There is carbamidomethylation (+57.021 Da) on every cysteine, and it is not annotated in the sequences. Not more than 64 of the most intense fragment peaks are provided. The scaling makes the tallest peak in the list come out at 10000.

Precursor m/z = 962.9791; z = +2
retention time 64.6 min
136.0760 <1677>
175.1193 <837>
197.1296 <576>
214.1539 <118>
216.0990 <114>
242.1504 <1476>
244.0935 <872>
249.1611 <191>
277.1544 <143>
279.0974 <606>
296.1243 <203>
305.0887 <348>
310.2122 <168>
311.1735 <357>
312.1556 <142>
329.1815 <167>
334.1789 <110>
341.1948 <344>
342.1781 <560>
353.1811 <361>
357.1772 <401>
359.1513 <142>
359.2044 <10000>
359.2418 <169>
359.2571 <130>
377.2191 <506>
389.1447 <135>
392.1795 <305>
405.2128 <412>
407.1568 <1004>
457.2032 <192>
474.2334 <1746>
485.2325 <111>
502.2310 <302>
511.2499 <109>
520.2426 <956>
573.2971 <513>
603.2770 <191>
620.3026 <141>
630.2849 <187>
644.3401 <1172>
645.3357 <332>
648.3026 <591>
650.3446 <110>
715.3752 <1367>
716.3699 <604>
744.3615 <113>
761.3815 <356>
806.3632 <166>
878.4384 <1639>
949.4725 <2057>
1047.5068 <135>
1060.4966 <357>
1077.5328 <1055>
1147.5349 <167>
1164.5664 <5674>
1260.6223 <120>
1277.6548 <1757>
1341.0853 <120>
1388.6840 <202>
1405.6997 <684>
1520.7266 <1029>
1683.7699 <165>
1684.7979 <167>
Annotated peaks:
175.1193: y1+
359.2044: y3+
474.2334: y4+
573.2971: y5+
644.3401: y6+
715.3752: y7+
878.4384: y8+
949.4725: y9+
1077.5328: y10+
1164.5664: y11+
1277.6548: y12+
1405.6997: y13+
1520.7266: y14+
1683.7699: y15+
242.1504: b3+
405.2128: b4+
520.2426: b5+
648.3026: b6+
761.3815: b7+
1047.5068: b10+
341.1948: y3-H2O+
342.1781: y3-NH3+
457.2032: y4-NH3+
1060.4966: y10-NH3+
1147.5349: y11-NH3+
1260.6223: y12-NH3+
1388.6840: y13-NH3+
502.2310: b5-H2O+
630.2849: b6-H2O+
744.3615: b7-NH3+
214.1539: a3+
377.2191: a4+
620.3026: a6+
216.0990: internal SQ
244.0935: internal DQ
249.1611: internal LY-CO
277.1544: internal LY
279.0974: internal YD
311.1735: internal QIS-H2O
312.1556: internal VDP
329.1815: internal QIS
334.1789: internal GLY
357.1772: internal DQI
392.1795: internal LYD
407.1568: internal YDQ
136.0760: immonium Y
Possible peptides:
#1 AGLYDQISQAYAAVDPSR, 99%
Calculated monoisotopic mass: 1923.9327 Da; Error: +5.7 ppm; Cleavages seen: 14 of 17; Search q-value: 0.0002; Protein's organism: Sordaria macrospora; Neutral mass: 1923.944 Da

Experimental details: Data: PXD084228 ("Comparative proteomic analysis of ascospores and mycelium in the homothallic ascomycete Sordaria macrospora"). The analysed material came from Sordaria macrospora. Protein digestion was performed with trypsin. The mass spectrometer used was Q Exactive HF, with HCD as the fragmentation method.